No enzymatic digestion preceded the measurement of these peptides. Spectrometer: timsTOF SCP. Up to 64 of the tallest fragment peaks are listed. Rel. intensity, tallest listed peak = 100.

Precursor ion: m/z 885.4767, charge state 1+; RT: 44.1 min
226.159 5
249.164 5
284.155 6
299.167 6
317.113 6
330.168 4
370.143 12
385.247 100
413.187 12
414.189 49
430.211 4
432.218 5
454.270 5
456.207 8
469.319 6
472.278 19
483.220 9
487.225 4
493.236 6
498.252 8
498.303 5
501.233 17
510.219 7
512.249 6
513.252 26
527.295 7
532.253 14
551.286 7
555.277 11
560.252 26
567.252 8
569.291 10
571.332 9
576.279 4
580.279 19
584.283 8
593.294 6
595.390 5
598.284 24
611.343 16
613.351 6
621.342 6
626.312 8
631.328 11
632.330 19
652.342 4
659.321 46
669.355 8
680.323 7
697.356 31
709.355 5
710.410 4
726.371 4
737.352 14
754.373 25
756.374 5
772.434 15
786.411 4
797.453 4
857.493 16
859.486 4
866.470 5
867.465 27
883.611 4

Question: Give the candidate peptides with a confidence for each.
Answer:
#1 ALNDSPVGL [very strong]

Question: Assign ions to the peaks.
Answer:
mz,ion
385.247,y(4)
472.278,y(5)
299.167,b(3)
414.189,b(4)
501.233,b(5)
598.284,b(6)
697.356,b(7)
754.373,b(8)
454.270,y(5)-18
569.291,y(6)-18
483.220,b(5)-18
580.279,b(6)-18
680.323,b(7)-17
737.352,b(8)-17
669.355,a(7)
726.371,a(8)
867.465,precursor-18
317.113,internal NDS

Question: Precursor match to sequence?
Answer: The expected m/z is 885.4676, making the error +10.3 ppm.